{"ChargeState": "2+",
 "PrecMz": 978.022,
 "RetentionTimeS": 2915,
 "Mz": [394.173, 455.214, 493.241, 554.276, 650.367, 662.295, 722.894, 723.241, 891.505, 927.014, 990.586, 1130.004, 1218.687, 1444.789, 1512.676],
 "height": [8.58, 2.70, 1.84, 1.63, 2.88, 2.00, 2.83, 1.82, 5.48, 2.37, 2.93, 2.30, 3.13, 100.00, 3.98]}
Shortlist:
* [Gln->pyro-Glu]-QNVSVPEDLVQIQAYLR [0.90]
Chemical formula: C87H139N23O28 | Theoretical neutral mass: 1954.0160 Da | Intensity explained: 90% | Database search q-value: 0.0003 | Stretches of unproven order: Q1-V5, P6-E7, D8-L9, Q11-I12, Q13-R17
Peaks accounted for:
- b4-H2O, 394.173
- internal PEDL, 455.214
- b5-H2O, 493.241
- y5, 650.367
- y12 2+, 722.894
- y7, 891.505
- y8, 990.586
- y10, 1218.687
- y12, 1444.789

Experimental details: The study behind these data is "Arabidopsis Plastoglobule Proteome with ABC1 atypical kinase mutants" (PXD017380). Source species: Arabidopsis thaliana. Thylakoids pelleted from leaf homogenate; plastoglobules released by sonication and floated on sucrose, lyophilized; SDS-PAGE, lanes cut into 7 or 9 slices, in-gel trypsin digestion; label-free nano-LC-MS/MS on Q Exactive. Experimental condition: strain: Col-0; time: 2.5 weeks growth; medium: soil, 16 hour photoperiod. Proteins were cut into peptides with trypsin. The instrument in this experiment was Q Exactive.